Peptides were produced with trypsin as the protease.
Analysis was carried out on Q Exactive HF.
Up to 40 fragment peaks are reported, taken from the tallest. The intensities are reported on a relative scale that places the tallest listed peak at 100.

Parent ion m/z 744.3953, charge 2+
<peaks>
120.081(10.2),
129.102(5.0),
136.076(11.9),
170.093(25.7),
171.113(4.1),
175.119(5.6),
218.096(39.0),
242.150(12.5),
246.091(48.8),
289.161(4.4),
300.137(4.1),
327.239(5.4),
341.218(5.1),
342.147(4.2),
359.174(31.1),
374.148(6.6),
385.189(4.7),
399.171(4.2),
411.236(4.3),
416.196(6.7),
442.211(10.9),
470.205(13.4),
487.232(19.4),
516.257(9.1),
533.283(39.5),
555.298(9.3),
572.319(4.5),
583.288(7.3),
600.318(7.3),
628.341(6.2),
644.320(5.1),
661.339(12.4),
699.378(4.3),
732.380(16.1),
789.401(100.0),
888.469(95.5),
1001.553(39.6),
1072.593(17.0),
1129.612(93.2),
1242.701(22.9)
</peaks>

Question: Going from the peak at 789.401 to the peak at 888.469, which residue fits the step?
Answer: The gap equals 99.068 and corresponds to valine (V), which has a residue mass of 99.068.

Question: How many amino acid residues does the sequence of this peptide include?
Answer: The peptide is 15 residues long.

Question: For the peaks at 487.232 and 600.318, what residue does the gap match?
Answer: Subtraction gives 113.086, which matches the residue mass of leucine or isoleucine (L/I) (113.084).

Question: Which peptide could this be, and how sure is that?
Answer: NMIGAIVGAQPFGGR
Probability correct: 99%
Could also be: none

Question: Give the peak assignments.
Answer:
| m/z | ion |
|---|---|
| 120.081 | F immonium |
| 171.113 | internal-IG |
| 175.119 | y(1) |
| 218.096 | a(2) |
| 242.150 | internal-IGA |
| 246.091 | b(2) |
| 289.161 | y(3) |
| 341.218 | internal-GAIV |
| 342.147 | b(3)-NH3 |
| 359.174 | b(3) |
| 399.171 | b(4)-NH3 |
| 416.196 | b(4) |
| 470.205 | b(5)-NH3 |
| 487.232 | b(5) |
| 516.257 | y(5)-NH3 |
| 533.283 | y(5) |
| 572.319 | a(6) |
| 583.288 | b(6)-NH3 |
| 600.318 | b(6) |
| 644.320 | y(6)-NH3 |
| 661.339 | y(6) |
| 732.380 | y(7) |
| 789.401 | y(8) |
| 888.469 | y(9) |
| 1001.553 | y(10) |
| 1072.593 | y(11) |
| 1129.612 | y(12) |
| 1242.701 | y(13) |

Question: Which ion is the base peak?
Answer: The peak at m/z 789.401 is assigned to y(8), which represents the last 8 residues (GAQPFGGR), charge 1+.

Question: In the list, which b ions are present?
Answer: b2, b3, b4, b5 and b6.

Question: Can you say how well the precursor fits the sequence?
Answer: The error is +3.1 ppm, given a calculated m/z of 744.3930.